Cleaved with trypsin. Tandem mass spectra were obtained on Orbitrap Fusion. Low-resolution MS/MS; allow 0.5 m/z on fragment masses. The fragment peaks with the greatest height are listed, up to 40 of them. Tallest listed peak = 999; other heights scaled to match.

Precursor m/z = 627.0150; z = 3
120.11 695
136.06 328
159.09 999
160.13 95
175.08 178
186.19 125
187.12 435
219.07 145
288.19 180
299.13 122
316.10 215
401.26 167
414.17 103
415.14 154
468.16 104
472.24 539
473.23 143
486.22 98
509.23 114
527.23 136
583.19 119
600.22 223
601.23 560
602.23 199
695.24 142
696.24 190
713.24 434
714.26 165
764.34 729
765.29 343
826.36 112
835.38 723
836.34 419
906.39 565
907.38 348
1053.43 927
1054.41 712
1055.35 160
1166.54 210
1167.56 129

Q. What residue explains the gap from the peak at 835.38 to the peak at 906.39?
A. The gap is 71.01, which matches alanine (A), residue mass 71.04.

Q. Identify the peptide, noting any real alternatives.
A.
1) SVEVANIIFAAYEAIIR, very strong, 99%

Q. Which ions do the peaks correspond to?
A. {"120.11": "imm F", "136.06": "imm Y", "159.09": "a(2)", "175.08": "y(1)", "187.12": "b(2)", "288.19": "y(2)", "316.10": "b(3)", "401.26": "y(3)", "414.17": "b(8)^2+", "415.14": "b(4)", "468.16": "b(5)-H2O", "472.24": "y(4)", "473.23": "y(4) M+1", "486.22": "b(5)", "527.23": "y(9)^2+", "583.19": "b(6)-NH3 or y(5)-H2O", "600.22": "b(6)", "601.23": "y(5)", "602.23": "y(5) M+1", "695.24": "b(13)-H2O^2+ or b(7)-H2O", "696.24": "b(7)-NH3", "713.24": "b(7)", "714.26": "b(7) M+1", "764.34": "y(6)", "765.29": "y(6) M+1", "826.36": "b(8)", "835.38": "y(7)", "836.34": "y(7) M+1", "906.39": "y(8)", "907.38": "y(8) M+1", "1053.43": "y(9)", "1054.41": "y(9) M+1", "1166.54": "y(10)", "1167.56": "y(10) M+1"}

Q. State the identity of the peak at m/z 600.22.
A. At m/z 600.22: b(6), corresponding to the first 6 residues (SVEVAN), charge 1+.